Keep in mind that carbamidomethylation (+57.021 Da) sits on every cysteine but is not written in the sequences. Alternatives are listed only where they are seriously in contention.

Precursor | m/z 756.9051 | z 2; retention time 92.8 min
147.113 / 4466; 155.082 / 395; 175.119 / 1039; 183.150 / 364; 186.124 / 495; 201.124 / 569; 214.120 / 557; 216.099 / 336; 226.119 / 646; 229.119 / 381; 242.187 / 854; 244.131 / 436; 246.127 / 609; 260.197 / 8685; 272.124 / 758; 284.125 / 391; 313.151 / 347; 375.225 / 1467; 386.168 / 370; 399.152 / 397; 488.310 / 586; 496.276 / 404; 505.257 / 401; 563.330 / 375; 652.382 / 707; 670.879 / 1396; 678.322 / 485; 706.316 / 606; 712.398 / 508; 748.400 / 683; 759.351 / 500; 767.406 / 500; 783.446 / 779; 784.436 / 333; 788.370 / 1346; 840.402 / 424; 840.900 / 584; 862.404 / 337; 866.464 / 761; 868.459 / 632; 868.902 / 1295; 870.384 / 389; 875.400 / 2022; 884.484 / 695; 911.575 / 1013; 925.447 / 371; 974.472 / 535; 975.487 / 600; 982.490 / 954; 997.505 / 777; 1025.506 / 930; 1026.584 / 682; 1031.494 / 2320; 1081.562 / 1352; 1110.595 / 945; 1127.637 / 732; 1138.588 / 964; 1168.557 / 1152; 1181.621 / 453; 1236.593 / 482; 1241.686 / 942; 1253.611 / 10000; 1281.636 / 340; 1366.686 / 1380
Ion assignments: y1 = 147.113, int(PG) = 155.082, int(VN-CO) = 186.124, int(LD-CO) = 201.124, int(VN) = 214.120, int(NT) = 216.099, int(LD) = 229.119, y2-H2O = 242.187, a3 = 244.131, y2 = 260.197, b3 = 272.124, y3 = 375.225, b4 = 386.168, y4 = 488.310, int(PGLLD) = 496.276, y12++ = 670.879, precursor-NH3++ = 748.400, y8 = 911.575, a10 = 997.505, b10 = 1025.506, y9 = 1026.584, a11 = 1110.595, y10 = 1127.637, b11 = 1138.588, b12-NH3 = 1236.593, y11 = 1241.686, b12 = 1253.611, b13 = 1366.686
Proposed peptides:
1. GDVNTDRPGLLDLK	0.99
Error: +0.8 ppm
Matched intensity: 62%
Cleavages seen: 9 of 13
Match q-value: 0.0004
Measured neutral mass: 1511.796 Da
Specificity: one end was not made by the enzyme
Order taken from the database: G1-D2, R7-L10

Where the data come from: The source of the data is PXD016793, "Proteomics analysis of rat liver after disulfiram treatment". Taxonomy: Rattus norvegicus. The sample: strain: Sprague-Dawley; material: liver; treatment: none (standard diet alone); dose: 0 mg/kg body weight; medium: standard diet; time: 12 weeks. Proteolysis was carried out with trypsin. Precursors were fragmented using HCD; instrument: Q Exactive.